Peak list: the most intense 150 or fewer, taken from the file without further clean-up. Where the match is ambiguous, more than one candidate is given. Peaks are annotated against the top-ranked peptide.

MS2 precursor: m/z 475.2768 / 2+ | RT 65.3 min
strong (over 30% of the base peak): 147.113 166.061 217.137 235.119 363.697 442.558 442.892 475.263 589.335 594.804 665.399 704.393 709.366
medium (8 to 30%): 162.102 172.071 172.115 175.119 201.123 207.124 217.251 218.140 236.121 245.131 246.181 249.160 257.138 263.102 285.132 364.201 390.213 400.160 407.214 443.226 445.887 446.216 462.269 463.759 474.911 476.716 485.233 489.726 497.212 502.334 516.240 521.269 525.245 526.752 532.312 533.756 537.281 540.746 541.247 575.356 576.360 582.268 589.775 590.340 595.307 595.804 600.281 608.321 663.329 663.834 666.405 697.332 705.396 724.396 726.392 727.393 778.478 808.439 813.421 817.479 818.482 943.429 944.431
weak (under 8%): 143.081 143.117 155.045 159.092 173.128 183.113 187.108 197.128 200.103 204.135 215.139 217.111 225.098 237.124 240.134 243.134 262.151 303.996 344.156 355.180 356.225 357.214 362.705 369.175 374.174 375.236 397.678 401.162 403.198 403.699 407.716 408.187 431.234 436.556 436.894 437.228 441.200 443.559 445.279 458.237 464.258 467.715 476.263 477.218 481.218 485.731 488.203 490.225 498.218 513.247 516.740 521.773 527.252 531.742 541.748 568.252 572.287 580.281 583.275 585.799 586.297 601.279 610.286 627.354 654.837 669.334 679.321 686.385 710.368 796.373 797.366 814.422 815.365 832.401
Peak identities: y1+ +R = 175.119, y4+ +TLI = 502.334, y5+ +Y = 665.399, y6+ +I = 778.478, b2+ +GN = 172.071, b2-NH3+ = 155.045, y5+ isotope = 666.405
Top hit: GNIYTLIR (good)
PTMs: none | Molecular formula: C43H72N12O12 | Calculated monoisotopic mass: 948.5393 Da | Error: -0.2 ppm | Cleavages seen: 4 of 7 | Observed mass: 948.539 Da
Further peaks fit a co-eluting peptide: AAVTAFWGK, charge 2, m/z 475.76; its peaks: b2+ = 143.081, y1+ = 147.113, y2+ = 204.135, y3+ = 390.213, y4+ = 537.281, y5+ = 608.321, y6+ = 709.366, y7+ = 808.439

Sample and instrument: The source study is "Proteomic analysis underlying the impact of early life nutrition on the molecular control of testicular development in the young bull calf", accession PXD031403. The specimen is from Bos taurus. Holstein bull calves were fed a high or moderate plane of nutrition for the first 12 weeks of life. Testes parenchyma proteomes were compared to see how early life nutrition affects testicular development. Conditions of this sample: material: testes parenchyma. Peptides were produced with trypsin as the protease. Run on Q Exactive, fragmented with HCD.